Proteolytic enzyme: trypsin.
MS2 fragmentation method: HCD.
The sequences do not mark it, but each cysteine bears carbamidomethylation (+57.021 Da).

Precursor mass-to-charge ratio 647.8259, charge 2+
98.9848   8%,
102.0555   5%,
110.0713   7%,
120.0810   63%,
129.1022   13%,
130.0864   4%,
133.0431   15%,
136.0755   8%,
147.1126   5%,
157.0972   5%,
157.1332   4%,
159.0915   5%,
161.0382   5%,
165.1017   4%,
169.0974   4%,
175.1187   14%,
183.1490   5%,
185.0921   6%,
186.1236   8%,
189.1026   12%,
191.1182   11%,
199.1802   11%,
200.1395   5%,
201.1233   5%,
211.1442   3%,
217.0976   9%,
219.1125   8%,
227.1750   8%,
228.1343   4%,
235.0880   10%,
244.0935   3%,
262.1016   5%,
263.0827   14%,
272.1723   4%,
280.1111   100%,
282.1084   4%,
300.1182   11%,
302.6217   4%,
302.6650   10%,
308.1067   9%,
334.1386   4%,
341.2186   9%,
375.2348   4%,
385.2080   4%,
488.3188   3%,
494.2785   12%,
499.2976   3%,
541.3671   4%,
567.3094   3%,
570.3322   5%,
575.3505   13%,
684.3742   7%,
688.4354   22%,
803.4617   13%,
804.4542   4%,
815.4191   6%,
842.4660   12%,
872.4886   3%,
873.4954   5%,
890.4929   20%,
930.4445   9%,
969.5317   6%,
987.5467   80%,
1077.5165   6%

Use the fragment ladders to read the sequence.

Precursor: m/z 647.8259; charge: 2+; neutral mass: 1293.637 Da.

y ladder, starting at 19.018 for water plus a proton, read from the C-terminus:
y1 175.1187: +156.1009 = R
y3 375.2348: +200.1161 = a gap (could be L/I + S, or T + V, in either order)
y4 488.3188: +113.0840 = L/I
y5 575.3505: +87.0317 = S
y6 688.4354: +113.0849 = L/I
y7 803.4617: +115.0263 = D
y8 890.4929: +87.0312 = S
y9 987.5467: +97.0538 = P
Remaining mass between the last y ion and MH+: 307.10 = a gap (could be C(+57.02) + F, in either order)

Reading, N- to C-terminus: [307.10 Da]PSDLSL[200.1161 Da]R (unresolved stretches are given as masses). Each L may be isoleucine.

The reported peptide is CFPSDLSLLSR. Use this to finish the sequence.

307.10 Da is C[+57.0215]F, whose residues add up to 307.099.
200.1161 Da is LS, whose residues add up to 200.116.
Peptide mass: 1293.639 Da (calculated).

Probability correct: 0.99
Peak labels: 175.1187 y1 | 375.2348 y3 | 488.3188 y4 | 575.3505 y5 | 688.4354 y6 | 803.4617 y7 | 890.4929 y8 | 987.5467 y9 | 494.2785 y9 2+ | 308.1067 b2 | 872.4886 y8-H2O | 969.5317 y9-H2O | 133.0431 a1 | 280.1111 a2 | 157.0972 internal PS-CO | 185.0921 internal PS | 199.1802 internal LL-CO | 201.1233 internal LS | 227.1750 internal LL | 282.1084 internal PSD-H2O | 300.1182 internal PSD | 120.0810 imm(F)